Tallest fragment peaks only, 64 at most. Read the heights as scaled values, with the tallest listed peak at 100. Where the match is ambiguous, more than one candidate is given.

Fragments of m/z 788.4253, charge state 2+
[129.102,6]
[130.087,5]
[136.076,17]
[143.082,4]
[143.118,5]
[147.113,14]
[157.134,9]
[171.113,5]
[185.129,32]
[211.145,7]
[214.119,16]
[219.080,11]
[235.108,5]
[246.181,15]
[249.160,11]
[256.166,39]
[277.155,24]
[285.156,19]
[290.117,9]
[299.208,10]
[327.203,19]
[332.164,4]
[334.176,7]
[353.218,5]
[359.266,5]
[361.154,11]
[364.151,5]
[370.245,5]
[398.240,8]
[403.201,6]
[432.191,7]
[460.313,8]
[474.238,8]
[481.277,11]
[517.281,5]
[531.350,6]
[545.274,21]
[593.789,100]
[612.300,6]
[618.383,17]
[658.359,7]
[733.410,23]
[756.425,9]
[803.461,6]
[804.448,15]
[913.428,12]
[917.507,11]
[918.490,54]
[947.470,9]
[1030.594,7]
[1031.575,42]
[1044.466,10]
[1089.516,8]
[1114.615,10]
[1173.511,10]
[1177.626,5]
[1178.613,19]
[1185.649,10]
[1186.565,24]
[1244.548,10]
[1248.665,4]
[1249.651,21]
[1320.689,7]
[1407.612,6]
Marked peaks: 147.11 (y1) | 246.18 (y2) | 359.27 (y3) | 460.31 (y4) | 531.35 (y5) | 618.38 (y6) | 733.41 (y7) | 804.45 (y8) | 918.49 (y9) | 1031.58 (y10) | 1178.61 (y11) | 1249.65 (y12) | 1320.69 (y13) | 185.13 (b2) | 256.17 (b3) | 327.20 (b4) | 398.24 (b5) | 545.27 (b6) | 658.36 (b7) | 129.10 (y1-H2O) | 130.09 (y1-NH3) | 1114.62 (y11-CH4SO) | 1185.65 (y12-CH4SO) | 481.28 (b6-CH4SO) | 157.13 (a2) | 299.21 (a4) | 370.25 (a5) | 517.28 (a6) | 756.43 (precursor-CH4SO++) | 143.08 (internal AA) | 214.12 (internal AAA) | 219.08 (internal AM(+15.99)) | 285.16 (internal AAAA) | 290.12 (internal AAM(+15.99)) | 332.16 (internal AM(+15.99)I) | 361.15 (internal AAAM(+15.99)) | 403.20 (internal AAM(+15.99)I)
Best match: IAAAAM(+15.99)INAN(+0.98)SATIVK [98%]
Monoisotopic mass: 1574.8338 Da | Mass error: +1.4 ppm | Intensity explained: 62% | Backbone bonds with an ion: 14 of 15 | Protein match: Allophycocyanin subunit beta-18 (apcF, P74551) | Stretches of unproven order: I1-A2

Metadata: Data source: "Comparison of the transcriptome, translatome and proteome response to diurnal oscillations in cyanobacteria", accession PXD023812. This one is from Synechocystis sp. PCC 6803 substr. GT-I. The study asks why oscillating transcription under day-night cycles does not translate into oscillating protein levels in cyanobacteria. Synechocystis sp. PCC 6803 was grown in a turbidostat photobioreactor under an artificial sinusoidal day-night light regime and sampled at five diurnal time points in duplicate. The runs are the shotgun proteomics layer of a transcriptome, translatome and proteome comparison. Recorded for this sample: strain: PCC 6803 substrain GT-I; material: cells; medium: BG-11; setting: turbidostat photobioreactor, artificial day-night light regime, 7% CO2. Enzyme used for proteolysis: trypsin. The instrument was Q Exactive HF, and the fragmentation method was HCD.